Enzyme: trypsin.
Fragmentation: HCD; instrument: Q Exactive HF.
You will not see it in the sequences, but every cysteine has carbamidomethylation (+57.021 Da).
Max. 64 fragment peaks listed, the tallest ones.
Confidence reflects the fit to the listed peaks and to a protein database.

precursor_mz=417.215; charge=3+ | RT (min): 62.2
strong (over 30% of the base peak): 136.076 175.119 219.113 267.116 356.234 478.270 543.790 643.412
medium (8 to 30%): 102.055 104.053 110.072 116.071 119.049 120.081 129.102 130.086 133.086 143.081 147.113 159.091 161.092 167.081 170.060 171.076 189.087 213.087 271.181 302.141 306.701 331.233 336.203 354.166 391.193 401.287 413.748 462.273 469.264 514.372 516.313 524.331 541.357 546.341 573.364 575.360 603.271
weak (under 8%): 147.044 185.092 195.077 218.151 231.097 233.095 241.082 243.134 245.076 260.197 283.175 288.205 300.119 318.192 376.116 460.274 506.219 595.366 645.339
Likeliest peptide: YMEDVAPLRR
P(correct): 99%
Chemical formula: C54H88N16O16S
Calculated monoisotopic mass: 1248.6285 Da
Intensity explained: 44%
Backbone bonds with an ion: 7 of 9
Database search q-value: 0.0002
Neutral mass: 1248.623 Da
Stretches of unproven order: P7-R9
Matched peaks: 102.055: immonium E, 104.053: immonium M, 136.076: immonium Y, 175.119: y1, 245.076: int ED, 267.116: a2, 271.181: y4++, 306.701: y5++, 356.234: y6++, 376.116: int MED, 413.748: y7++, 469.264: y8-H2O++, 478.270: y8++, 524.331: y4-NH3, 541.357: y4, 543.790: y9++, 595.366: y5-NH3
Apparently also in the isolation window: HVVPIVPDESR (3+), giving 336.203: b3, 391.193: y3, 506.219: y4, 546.341: b5, 603.271: y5